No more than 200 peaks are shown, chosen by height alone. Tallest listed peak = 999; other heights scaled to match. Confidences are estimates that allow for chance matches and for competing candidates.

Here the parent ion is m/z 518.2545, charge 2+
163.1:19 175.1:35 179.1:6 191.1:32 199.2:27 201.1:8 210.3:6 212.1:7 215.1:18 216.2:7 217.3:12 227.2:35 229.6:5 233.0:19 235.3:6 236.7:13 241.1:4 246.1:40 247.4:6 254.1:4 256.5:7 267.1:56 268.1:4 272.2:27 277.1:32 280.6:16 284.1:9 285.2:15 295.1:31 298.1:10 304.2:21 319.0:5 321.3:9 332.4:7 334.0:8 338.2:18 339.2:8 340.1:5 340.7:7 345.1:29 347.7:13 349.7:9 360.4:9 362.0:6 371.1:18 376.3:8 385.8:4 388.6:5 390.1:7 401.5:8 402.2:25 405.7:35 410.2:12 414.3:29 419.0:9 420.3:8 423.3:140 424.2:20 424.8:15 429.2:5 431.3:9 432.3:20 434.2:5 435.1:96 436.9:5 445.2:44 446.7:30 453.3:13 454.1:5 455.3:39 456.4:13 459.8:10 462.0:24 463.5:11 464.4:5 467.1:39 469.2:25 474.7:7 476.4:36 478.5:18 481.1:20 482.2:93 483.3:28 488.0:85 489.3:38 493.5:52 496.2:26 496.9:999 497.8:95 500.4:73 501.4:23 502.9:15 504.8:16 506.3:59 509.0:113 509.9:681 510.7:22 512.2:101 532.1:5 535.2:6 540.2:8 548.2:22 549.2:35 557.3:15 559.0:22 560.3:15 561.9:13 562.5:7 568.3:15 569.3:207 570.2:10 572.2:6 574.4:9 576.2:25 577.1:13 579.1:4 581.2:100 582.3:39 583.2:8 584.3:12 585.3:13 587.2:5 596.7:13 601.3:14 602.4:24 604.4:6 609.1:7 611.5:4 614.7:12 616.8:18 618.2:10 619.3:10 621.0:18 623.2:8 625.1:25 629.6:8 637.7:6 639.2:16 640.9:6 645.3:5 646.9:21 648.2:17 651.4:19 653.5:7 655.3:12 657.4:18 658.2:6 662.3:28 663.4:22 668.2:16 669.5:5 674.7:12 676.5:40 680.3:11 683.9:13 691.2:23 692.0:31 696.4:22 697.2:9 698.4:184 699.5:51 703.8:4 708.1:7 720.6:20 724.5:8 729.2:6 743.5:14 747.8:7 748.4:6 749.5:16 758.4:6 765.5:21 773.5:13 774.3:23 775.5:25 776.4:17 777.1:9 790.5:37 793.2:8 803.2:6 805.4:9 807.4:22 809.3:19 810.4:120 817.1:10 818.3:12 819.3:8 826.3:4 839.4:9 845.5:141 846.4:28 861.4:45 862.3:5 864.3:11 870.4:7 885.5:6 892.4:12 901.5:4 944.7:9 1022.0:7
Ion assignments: 175.1 is y1, 246.1 is y2, 482.2 is y4, 569.3 is y5, 698.4 is y6, 845.5 is y7, 423.3 is y7(2+), 191.1 is b1, 467.1 is b3, 691.2 is b5, 790.5 is b6, 861.4 is b7, 509.0 is precursor-H2O(2+), 483.3 is y4 M+1, 570.2 is y5 M+1, 699.5 is y6 M+1, 846.4 is y7 M+1, 862.3 is b7 M+1
Interpretation: [Carbamyl]-FFESHVAR (85%)
Mods: carbamylation on the N-terminus; Molecular formula: C47H66N14O13; Precursor mass error: +1.0 ppm; Explained intensity: 20%; Bond coverage: 7 of 7; Precursor neutral mass: 1034.494 Da

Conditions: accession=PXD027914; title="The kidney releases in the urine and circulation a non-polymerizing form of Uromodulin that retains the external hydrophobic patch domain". The specimen is from Homo sapiens. Recorded for this sample: method: Orbitrap Fusion Lumos, trypsin digest, CID. Cleavage enzyme: trypsin. Fragmented using CID. Fragment tolerance: 0.5 m/z.